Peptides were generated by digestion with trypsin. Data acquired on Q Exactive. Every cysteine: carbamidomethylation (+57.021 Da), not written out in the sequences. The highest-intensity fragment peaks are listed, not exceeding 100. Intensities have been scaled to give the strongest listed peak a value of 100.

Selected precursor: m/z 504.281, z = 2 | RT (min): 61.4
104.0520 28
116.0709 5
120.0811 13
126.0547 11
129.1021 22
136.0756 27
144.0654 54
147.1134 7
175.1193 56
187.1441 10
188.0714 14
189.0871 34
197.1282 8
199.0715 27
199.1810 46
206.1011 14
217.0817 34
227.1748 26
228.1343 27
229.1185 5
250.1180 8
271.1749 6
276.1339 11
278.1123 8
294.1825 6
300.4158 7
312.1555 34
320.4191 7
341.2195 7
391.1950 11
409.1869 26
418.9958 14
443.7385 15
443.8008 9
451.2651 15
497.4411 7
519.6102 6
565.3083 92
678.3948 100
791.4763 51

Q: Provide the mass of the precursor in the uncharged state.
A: Neutral mass: 1006.547 Da; formula: (m/z − 1.00728) × 2.

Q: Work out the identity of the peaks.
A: 175.1193: y1, 451.2651: y3, 565.3083: y4, 678.3948: y5, 791.4763: y6, 217.0817: b2, 271.1749: y2-NH3, 199.0715: b2-H2O, 312.1555: b3-H2O, 189.0871: a2, 199.1810: internal LL-CO, 227.1748: internal LL, 228.1343: internal LN, 250.1180: internal NY-CO, 278.1123: internal NY, 341.2195: internal LLN, 391.1950: internal LNY, 136.0756: immonium Y

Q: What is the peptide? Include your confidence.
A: {"DTLLNYLR": "99%"}

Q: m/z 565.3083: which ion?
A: At m/z 565.3083: y4, corresponding to the last 4 residues (NYLR), charge 1+.

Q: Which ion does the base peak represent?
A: m/z 678.3948 is y5: the last 5 residues (LNYLR), charge 1+.